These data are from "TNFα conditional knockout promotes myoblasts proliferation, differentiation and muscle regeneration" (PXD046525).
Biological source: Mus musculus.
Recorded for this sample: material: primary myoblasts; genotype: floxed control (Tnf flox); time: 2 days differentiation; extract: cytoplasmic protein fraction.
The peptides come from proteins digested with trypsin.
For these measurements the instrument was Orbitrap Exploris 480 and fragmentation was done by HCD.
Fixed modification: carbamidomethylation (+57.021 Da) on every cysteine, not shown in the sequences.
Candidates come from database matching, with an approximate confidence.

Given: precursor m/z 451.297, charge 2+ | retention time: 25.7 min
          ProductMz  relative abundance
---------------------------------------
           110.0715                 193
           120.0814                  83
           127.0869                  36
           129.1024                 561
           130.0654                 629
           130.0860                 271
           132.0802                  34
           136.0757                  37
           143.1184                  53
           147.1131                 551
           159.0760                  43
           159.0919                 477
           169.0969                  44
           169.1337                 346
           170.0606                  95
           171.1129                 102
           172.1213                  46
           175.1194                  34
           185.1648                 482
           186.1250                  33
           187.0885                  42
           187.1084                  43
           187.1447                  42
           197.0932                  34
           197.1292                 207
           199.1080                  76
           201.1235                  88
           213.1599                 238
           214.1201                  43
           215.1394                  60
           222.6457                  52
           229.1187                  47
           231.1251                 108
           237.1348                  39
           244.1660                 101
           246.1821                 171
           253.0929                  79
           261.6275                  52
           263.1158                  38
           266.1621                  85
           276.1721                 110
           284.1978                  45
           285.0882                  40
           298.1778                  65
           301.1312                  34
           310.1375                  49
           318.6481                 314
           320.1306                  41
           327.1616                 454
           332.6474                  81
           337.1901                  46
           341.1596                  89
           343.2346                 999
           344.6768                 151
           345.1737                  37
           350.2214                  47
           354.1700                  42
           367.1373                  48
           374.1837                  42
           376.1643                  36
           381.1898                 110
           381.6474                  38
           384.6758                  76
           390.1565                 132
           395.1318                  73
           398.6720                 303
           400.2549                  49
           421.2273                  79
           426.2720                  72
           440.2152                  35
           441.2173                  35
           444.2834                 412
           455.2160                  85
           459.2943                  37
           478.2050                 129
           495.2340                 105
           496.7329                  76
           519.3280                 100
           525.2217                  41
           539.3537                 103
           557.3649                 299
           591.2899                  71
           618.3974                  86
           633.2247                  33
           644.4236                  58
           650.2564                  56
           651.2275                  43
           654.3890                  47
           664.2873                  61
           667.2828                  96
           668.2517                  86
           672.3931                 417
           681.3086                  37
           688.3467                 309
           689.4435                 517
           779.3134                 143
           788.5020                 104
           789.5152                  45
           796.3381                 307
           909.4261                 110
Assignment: IVAVFKPK, 98%
Modified residues: none | Backbone bonds with an ion: 6 of 7 | Protein's organism: Mus musculus | Residues whose order the peaks leave open: F5-K6
Peak assignments: 120.0814 F immonium | 129.1024 y1-H2O | 130.0860 y1-NH3 | 147.1131 y1 | 185.1648 a2 | 213.1599 b2 | 244.1660 y2 | 284.1978 b3 | 519.3280 y4 | 618.3974 y5 | 788.5020 y7
Likely interfering peptide: KHDNWDLTPVK [z=3] - 246.1821 y2 | 266.1621 b2 | 343.2346 y3 | 381.1898 b3 | 444.2834 y4 | 495.2340 b4 | 557.3649 y5 | 672.3931 y6 | 681.3086 b5 | 796.3381 b6 | 909.4261 b7